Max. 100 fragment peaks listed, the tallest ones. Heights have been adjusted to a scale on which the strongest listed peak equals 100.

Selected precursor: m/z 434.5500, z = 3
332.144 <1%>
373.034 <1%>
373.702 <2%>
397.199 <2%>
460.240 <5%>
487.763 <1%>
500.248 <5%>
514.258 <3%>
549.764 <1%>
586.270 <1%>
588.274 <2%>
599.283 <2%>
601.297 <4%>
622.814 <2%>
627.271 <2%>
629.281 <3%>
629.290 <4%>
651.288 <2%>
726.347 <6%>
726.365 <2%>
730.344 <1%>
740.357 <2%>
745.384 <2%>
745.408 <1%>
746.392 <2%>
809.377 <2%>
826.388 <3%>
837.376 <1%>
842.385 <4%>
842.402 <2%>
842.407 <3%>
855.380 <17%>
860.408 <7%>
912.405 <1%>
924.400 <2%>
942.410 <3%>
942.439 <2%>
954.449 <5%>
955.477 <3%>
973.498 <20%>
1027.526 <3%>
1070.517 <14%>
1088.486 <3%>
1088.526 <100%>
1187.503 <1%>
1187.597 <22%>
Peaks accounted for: 460.24 [y(4)], 500.25 [internal-DLDR], 622.81 [y(11)++], 745.38 [y(6)], 842.40 [b(8)], 860.41 [y(7)], 955.48 [y(8)-H2O], 973.50 [y(8)], 1070.52 [y(9)-H2O], 1088.53 [y(9)], 1187.60 [y(10)]
Proposed peptide: GGVDLDREPESK (confidence 0.99)
Theoretical neutral mass: 1300.6259 Da
Mass error: +1.7 ppm
Intensity explained: 65%
Bonds covered: 7 of 11
Order not fixed by the main ion series: R7-E8, P9-K12

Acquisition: Proteolysis: trypsin. Mass spectrometer: timsTOF HT.